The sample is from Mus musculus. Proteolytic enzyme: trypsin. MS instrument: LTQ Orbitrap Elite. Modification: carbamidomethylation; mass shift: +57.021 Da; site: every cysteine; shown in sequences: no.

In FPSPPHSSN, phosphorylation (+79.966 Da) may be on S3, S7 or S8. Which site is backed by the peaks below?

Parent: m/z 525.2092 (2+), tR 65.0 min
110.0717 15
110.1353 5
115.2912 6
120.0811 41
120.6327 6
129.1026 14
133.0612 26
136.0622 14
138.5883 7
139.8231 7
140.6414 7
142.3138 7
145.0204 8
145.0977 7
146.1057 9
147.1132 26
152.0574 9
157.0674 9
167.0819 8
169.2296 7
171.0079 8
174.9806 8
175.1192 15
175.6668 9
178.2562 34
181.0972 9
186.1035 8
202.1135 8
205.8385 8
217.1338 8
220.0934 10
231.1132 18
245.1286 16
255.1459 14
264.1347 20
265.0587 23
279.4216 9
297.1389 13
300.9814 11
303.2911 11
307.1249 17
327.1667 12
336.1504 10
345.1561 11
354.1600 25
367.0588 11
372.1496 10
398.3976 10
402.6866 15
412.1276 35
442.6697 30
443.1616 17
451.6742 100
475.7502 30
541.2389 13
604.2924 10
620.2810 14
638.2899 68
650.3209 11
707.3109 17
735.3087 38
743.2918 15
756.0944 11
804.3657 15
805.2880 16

Agreement with y3 at 307.1249, b3 at 412.1276 and y6 at 638.2899 is found for S3 but not for S7. The assignment to S3 agrees with y3 at 307.1249, b3 at 412.1276 and y6 at 638.2899, while the assignment to S8 does not. Position of the modification: S3. Written out: FPS[Phospho]PPHSSN.

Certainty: confident, 99%
Peak annotations: Imm-H at 110.0717, Imm-F at 120.0811, y1 at 133.0612, a2 at 217.1338, y2 at 220.0934, b2 at 245.1286, internal-PS[Phospho] at 265.0587, y3 at 307.1249, y7-98^2 at 354.1600, b6^2 at 372.1496, y8-98^2 at 402.6866, b3 at 412.1276, y8-18^2 at 442.6697, y8-17^2 at 443.1616, y8^2 at 451.6742, y5 at 541.2389, y6-18 at 620.2810, y6 at 638.2899, y7-98 at 707.3109, b6 at 743.2918, y8-98 at 804.3657, y7 at 805.2880